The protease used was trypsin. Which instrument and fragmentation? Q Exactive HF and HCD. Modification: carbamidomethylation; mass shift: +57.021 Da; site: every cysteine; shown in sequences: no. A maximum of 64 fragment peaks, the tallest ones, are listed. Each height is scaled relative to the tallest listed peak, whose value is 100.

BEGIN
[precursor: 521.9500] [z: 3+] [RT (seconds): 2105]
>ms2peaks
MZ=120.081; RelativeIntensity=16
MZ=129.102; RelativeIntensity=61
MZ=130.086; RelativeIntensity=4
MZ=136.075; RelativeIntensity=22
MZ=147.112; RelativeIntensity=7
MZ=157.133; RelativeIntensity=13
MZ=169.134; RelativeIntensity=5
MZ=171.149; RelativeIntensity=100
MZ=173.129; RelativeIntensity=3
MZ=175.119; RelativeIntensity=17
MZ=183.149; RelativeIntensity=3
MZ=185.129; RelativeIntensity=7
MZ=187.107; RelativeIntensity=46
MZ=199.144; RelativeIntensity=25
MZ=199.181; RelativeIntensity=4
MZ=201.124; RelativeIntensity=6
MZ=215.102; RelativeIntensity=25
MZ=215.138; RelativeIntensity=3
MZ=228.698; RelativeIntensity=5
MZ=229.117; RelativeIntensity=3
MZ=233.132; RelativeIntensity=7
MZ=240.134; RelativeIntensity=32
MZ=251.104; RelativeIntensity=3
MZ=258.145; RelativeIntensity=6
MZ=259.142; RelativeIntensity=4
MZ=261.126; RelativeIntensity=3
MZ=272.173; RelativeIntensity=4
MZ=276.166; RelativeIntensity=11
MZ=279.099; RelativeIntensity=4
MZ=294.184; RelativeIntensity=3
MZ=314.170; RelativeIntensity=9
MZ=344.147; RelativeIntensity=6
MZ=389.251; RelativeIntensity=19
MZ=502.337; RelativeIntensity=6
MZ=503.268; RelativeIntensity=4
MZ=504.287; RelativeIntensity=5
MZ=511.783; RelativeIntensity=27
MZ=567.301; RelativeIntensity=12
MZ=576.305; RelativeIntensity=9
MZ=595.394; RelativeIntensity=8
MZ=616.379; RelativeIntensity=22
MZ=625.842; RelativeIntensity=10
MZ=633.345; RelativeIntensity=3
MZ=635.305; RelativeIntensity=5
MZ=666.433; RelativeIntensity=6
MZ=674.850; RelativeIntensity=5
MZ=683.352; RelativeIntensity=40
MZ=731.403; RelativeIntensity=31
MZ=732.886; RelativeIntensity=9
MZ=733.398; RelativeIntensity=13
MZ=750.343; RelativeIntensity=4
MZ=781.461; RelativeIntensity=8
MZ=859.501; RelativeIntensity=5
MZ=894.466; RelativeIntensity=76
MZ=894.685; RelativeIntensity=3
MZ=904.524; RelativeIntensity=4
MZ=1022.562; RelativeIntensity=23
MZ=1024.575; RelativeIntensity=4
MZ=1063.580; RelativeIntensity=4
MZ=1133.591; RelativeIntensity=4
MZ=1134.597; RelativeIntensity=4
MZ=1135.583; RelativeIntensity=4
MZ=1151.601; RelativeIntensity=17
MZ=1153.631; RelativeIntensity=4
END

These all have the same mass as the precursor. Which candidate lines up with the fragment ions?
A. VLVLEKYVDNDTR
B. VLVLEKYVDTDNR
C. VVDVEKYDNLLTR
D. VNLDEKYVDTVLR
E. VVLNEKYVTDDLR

The peptide is VVDVEKYDNLLTR (C).

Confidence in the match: 99%
What each peak is:
171.149  a2
894.466  y7
187.107  int. VD-CO
683.352  y11²⁺
240.134  int. EK-H2O
731.403  y6
511.783  y8²⁺
199.144  b2
215.102  int. VD
1022.562  y8
616.379  y5
136.075  Y immonium
389.251  y3
175.119  y1
1151.601  y9
567.301  y9-H2O²⁺
276.166  y2
625.842  y10²⁺
576.305  y9²⁺
314.170  b3
732.886  y12²⁺
201.124  int. VE-CO
258.145  int. EK
344.147  int. DVE
502.337  y4
279.099  int. YD
1134.597  y9-H2O isotope
259.142  y2-NH3
1133.591  y9-H2O
503.268  y8-NH3²⁺
229.117  int. VE
251.104  int. YD-CO
215.138  int. LT